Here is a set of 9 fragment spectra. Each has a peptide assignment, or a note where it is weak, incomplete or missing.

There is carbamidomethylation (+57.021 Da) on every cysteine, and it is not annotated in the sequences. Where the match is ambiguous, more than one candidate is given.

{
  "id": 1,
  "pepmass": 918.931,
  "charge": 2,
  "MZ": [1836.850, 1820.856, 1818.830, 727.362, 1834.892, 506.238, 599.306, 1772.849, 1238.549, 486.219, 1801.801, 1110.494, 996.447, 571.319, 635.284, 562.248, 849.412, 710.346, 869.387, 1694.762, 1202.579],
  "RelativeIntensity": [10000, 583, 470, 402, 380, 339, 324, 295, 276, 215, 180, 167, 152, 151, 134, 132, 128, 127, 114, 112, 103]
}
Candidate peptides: {"LQDEIQNM(+15.99)K(+86.04)EEMAR": "90%"}
Formula: C74H125N21O29S2; Calculated monoisotopic mass: 1835.8393 Da; Order not shown by the fragments: L1-E4, E11-R14
Peak annotations: 506.238 -> y4 | 635.284 -> y5 +E | 849.412 -> y6 +K(+86.04) | 996.447 -> y7 +M(+15.99) | 1110.494 -> y8 +N | 1238.549 -> y9 +Q | 486.219 -> b4 | 599.306 -> b5 +I | 727.362 -> b6 +Q | 1202.579 -> b9 +NM(+15.99)K(+86.04) | 1836.850 -> p

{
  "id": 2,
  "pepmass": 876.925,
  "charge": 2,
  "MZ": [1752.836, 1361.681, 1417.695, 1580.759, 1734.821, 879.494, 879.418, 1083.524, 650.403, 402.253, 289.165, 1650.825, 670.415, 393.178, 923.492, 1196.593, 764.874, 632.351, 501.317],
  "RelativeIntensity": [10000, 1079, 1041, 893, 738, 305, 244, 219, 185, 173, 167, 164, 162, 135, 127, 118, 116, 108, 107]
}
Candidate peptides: {"TAYGPN(+0.98)GMNK(+86.04)MVINR": "30%", "TAYGPNGMN(+0.98)K(+86.04)MVINR": "10%"}
Peak annotations for the first candidate: 289.165 -> y2 +NR | 402.253 -> y3 +I | 501.317 -> y4 +V | 632.351 -> y5 +M | 1417.695 -> y12 | 1580.759 -> y13 +Y | 393.178 -> b4 | 1752.836 -> p

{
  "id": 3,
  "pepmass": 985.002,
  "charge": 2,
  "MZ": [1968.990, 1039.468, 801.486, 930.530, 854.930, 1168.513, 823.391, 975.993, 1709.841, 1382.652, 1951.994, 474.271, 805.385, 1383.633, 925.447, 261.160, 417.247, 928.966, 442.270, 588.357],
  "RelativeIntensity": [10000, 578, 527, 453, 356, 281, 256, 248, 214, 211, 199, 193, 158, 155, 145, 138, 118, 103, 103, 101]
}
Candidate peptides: {"IFVGGIK(+86.04)EDTEEYNLR": "90%"}
Formula: C88H137N21O30; Calculated monoisotopic mass: 1967.9840 Da; Order not shown by the fragments: I1-F2, D9-T10, E11-R16
Peak annotations: 823.391 -> y6 | 1039.468 -> y8 +DT | 1168.513 -> y9 +E | 1382.652 -> y10 +K(+86.04) | 805.385 -> y13++ +GGI | 854.930 -> y14++ +V | 261.160 -> b2 +IF | 417.247 -> b4 +VG | 474.271 -> b5 +G | 801.486 -> b7 +IK(+86.04) | 930.530 -> b8 +E | 975.993 -> p-H2O++ | 1968.990 -> p

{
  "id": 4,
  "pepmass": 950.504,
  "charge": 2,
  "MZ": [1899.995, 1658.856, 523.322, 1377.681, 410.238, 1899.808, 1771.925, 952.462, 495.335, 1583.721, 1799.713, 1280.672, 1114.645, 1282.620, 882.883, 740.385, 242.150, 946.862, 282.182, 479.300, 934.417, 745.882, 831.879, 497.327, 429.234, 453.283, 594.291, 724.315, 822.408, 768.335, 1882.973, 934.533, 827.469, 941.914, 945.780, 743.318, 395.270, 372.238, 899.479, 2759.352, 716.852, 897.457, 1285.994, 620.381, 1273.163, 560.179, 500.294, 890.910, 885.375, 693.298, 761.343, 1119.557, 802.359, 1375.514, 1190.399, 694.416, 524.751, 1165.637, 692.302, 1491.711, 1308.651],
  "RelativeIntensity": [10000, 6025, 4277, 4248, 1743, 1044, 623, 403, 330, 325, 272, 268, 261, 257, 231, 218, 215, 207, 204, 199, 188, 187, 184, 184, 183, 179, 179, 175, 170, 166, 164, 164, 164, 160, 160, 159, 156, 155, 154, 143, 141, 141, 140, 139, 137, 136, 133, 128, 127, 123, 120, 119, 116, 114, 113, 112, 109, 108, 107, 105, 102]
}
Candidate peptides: {"GAIPALPPCK(+86.04)FTGSEIR": "25%"}
Peak annotations: 1377.681 -> y11 | 745.882 -> y12++ +L | 1658.856 -> y14 +PA | 1771.925 -> y15 +I | 242.150 -> b3 +GAI | 410.238 -> b5 +PA | 523.322 -> b6 +L | 620.381 -> b7 +P | 1899.995 -> p | 282.182 -> internal AIP

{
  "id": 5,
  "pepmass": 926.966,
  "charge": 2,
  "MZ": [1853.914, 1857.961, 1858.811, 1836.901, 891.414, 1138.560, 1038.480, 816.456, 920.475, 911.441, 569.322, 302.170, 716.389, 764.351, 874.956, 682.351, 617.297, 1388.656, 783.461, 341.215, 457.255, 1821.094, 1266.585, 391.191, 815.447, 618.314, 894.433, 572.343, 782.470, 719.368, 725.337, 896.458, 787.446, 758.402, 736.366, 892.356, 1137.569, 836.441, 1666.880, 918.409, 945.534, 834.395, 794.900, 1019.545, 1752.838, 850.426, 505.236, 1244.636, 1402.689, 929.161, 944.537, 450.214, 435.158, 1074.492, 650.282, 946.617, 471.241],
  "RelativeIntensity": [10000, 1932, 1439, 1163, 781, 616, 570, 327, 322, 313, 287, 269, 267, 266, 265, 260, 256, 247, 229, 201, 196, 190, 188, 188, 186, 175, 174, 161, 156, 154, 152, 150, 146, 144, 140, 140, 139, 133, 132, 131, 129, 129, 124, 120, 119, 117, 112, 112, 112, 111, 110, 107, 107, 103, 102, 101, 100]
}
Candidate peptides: {"TSLAK(+86.04)EVFGDTLNESR": "40%"}
Peak annotations: 391.191 -> y3 +ESR | 505.236 -> y4 +N | 618.314 -> y5 +L | 719.368 -> y6 +T | 834.395 -> y7 +D | 891.414 -> y8 +G | 1038.480 -> y9 +F | 1266.585 -> y11 +EV | 302.170 -> b3 +TSL | 716.389 -> b6 +AK(+86.04)E | 815.447 -> b7 +V | 1019.545 -> b9 +FG | 569.322 -> b5-H2O

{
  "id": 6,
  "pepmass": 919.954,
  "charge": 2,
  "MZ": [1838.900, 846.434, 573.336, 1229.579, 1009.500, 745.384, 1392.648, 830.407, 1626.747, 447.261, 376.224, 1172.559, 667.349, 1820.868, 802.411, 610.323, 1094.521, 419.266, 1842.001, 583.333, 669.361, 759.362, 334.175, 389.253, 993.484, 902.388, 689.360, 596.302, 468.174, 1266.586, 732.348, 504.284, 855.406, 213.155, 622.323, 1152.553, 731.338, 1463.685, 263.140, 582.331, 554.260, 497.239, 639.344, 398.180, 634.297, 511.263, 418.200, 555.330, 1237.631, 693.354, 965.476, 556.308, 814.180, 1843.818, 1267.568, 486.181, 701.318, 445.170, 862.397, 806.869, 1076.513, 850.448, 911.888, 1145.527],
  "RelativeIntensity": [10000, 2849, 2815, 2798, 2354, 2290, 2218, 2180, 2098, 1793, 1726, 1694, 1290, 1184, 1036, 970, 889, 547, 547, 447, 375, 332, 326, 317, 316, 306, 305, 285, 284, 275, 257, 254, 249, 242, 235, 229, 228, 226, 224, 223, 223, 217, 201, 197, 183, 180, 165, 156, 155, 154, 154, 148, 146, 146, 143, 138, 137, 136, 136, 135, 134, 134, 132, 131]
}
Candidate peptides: {"VLYAYGYYTGDPSK(+86.04)R": "90%"}
Formula: C86H123N19O26; Calculated monoisotopic mass: 1837.8887 Da; Order not shown by the fragments: V1-L2, G10-D11, P12-S13, K14-R15
Peak annotations: 389.253 -> y2 +K(+86.04)R | 573.336 -> y4 +PS | 745.384 -> y6 +GD | 846.434 -> y7 +T | 1009.500 -> y8 +Y | 1172.559 -> y9 +Y | 1229.579 -> y10 +G | 1392.648 -> y11 +Y | 1463.685 -> y12 +A | 732.348 -> y12++ | 1626.747 -> y13 +Y | 376.224 -> b3 +VLY | 447.261 -> b4 +A | 610.323 -> b5 +Y | 667.349 -> b6 +G | 830.407 -> b7 +Y | 993.484 -> b8 +Y | 1094.521 -> b9 +T | 1266.586 -> b11 +GD | 555.330 -> y4-H2O | 556.308 -> y4-NH3 | 1076.513 -> b9-H2O | 419.266 -> a4 | 582.331 -> a5 | 802.411 -> a7 | 965.476 -> a8 | 1838.900 -> p

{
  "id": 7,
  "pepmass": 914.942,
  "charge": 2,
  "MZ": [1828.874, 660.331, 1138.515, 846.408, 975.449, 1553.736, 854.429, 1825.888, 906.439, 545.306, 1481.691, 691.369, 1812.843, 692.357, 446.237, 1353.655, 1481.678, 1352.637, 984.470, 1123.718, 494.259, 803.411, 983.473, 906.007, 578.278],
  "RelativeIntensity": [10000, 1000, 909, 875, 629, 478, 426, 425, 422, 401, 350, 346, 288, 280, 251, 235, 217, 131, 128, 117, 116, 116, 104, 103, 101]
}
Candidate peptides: {"YLAEK(+86.04)YEWDVAEAR": "90%"}
Formula: C84H121N19O27; Calculated monoisotopic mass: 1827.8679 Da; Order not shown by the fragments: Y1-A3, A11-R14
Peak annotations: 446.237 -> y4 | 545.306 -> y5 +V | 660.331 -> y6 +D | 846.408 -> y7 +W | 975.449 -> y8 +E | 1138.515 -> y9 +Y | 1352.637 -> y10 +K(+86.04) | 1481.691 -> y11 +E | 691.369 -> b5 | 854.429 -> b6 +Y | 983.473 -> b7 +E | 906.439 -> p-NH3++ | 1828.874 -> p | 578.278 -> internal AEK(+86.04)Y | 984.470 -> b7 M+1

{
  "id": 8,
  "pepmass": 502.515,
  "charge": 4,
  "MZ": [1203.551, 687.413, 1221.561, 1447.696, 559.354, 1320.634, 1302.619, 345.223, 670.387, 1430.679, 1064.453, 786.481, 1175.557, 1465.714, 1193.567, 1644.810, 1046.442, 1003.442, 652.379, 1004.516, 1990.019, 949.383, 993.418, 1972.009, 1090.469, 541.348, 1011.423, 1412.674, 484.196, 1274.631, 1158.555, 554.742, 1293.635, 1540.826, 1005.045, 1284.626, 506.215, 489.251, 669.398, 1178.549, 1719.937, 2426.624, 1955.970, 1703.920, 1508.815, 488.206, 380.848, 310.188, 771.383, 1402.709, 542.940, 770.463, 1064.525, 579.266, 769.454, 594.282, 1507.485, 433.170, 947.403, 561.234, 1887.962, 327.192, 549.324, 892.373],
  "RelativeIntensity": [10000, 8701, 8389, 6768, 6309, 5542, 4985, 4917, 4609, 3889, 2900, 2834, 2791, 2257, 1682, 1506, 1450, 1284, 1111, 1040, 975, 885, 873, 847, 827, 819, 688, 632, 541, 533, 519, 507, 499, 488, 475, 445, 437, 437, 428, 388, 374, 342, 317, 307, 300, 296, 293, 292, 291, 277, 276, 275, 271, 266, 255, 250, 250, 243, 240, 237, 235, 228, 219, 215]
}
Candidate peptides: {"EGTYQGHHTPIVQK(+86.04)GLR": "40%"}
Peak annotations: 345.223 -> y3 +GLR | 559.354 -> y4 +K(+86.04) | 687.413 -> y5 +Q | 786.481 -> y6 +V | 1719.937 -> y14 | 1011.423 -> b9 | 506.215 -> b9++ | 554.742 -> b10++ +P | 1221.561 -> b11 +I | 1320.634 -> b12 +V | 541.348 -> y4-H2O | 670.387 -> y5-NH3 | 769.454 -> y6-NH3 | 433.170 -> b4-H2O | 561.234 -> b5-H2O | 892.373 -> b8-H2O | 993.418 -> b9-H2O | 1090.469 -> b10-H2O | 1203.551 -> b11-H2O | 1302.619 -> b12-H2O | 1430.679 -> b13-H2O | 1644.810 -> b14-H2O | 1193.567 -> a11

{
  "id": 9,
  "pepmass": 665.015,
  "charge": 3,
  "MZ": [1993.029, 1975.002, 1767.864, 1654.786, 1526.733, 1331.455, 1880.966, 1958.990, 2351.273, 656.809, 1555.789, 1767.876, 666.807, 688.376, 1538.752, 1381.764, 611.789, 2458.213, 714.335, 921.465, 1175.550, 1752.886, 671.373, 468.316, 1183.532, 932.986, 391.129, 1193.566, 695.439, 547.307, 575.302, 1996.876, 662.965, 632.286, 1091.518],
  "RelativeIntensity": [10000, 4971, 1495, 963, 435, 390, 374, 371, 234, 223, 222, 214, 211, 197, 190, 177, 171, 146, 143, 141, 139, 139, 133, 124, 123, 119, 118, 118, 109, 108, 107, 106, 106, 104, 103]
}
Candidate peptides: {"QLK(+86.04)DKADFCIIHYAGK": "20%", "QLKDK(+86.04)ADFCIIHYAGK": "15%"}
The site of the modification is ambiguous.
Peak annotations for the first candidate: 575.302 -> y5 | 688.376 -> y6 +I | 932.986 -> y15++ | 1555.789 -> b12 | 1091.518 -> y9-NH3 | 1175.550 -> b9-NH3 | 1538.752 -> b12-NH3 | 1993.029 -> p

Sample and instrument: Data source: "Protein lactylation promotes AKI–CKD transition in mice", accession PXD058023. Origin (species): Mus musculus. Proteins were proteolysed with trypsin. Instrument of acquisition: timsTOF Pro. Multiply charged fragments may be listed at their singly charged m/z, since the data were charge-deconvoluted.